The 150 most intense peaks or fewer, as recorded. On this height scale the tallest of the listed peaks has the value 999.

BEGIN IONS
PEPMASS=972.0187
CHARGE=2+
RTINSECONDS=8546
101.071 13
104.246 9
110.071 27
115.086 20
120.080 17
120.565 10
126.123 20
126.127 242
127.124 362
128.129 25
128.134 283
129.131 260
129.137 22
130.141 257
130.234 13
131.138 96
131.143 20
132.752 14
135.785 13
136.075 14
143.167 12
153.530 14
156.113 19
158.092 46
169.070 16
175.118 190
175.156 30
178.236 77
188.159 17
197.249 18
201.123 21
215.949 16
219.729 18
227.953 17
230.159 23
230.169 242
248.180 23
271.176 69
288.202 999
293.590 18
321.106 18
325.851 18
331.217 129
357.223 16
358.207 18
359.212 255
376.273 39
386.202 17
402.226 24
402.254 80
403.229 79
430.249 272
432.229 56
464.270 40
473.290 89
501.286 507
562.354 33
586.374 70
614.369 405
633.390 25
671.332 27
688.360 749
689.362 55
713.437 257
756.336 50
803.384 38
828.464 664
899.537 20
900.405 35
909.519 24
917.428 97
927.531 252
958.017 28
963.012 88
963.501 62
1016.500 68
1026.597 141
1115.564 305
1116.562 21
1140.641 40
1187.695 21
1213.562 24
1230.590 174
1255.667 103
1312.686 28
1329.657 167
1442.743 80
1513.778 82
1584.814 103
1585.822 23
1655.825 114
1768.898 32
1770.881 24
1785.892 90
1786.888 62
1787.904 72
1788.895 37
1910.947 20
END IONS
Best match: [+229.1629]-EAALVDVVNDGVEDLR
Posterior probability: 99%
Modifications: a TMT 6/10/11-plex tag on the N-terminus; Mass error: +0.9 ppm; Matched intensity: 88%; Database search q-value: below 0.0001; Protein match: glutathione transferase (GSTP1, A0ABI7Z468); Position in protein: 314-329; Protein's organism: Felis catus; Precursor neutral mass: 1942.023 Da
Assigned peaks: 288.202 -> y2, 688.360 -> y6, 828.464 -> b6, 501.286 -> b3, 614.369 -> b4, 127.124 -> reporter, 1115.564 -> y10, 128.134 -> reporter, 430.249 -> b2, 129.131 -> reporter, 713.437 -> b5, 130.141 -> reporter, 359.212 -> b1, 927.531 -> b7, 230.169 -> tag ion, 126.127 -> reporter, 175.118 -> y1, 1230.590 -> y11, 1329.657 -> y12, 1026.597 -> b8, 331.217 -> a1, 1655.825 -> b14, 1584.814 -> y15, 1255.667 -> b10, 917.428 -> y8, 131.138 -> reporter, 473.290 -> a3, 963.012 -> parent-18^2+, 1513.778 -> y14, 402.254 -> a2, 1442.743 -> y13, 403.229 -> y3, 586.374 -> a4, 271.176 -> y2-17, 1016.500 -> y9, 963.501 -> parent-17^2+, 689.362 -> y6 M+1, 158.092 -> y1-17, 1140.641 -> b9, 803.384 -> y7, 900.405 -> y8-17, 1768.898 -> b15, 1312.686 -> b11, 671.332 -> y6-17, 128.129 -> reporter, 1213.562 -> y11-17, 909.519 -> b7-18, 1585.822 -> y15 M+1, 129.137 -> reporter, 1116.562 -> y10 M+1, 899.537 -> a7, 126.123 -> reporter, 131.143 -> reporter, 386.202 -> y3-17

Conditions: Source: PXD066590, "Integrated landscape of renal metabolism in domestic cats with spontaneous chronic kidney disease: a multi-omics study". The specimen is from Felis catus. Experimental condition: material: kidney cortex. enzyme=trypsin. Instrument for these spectra: Orbitrap Fusion Lumos.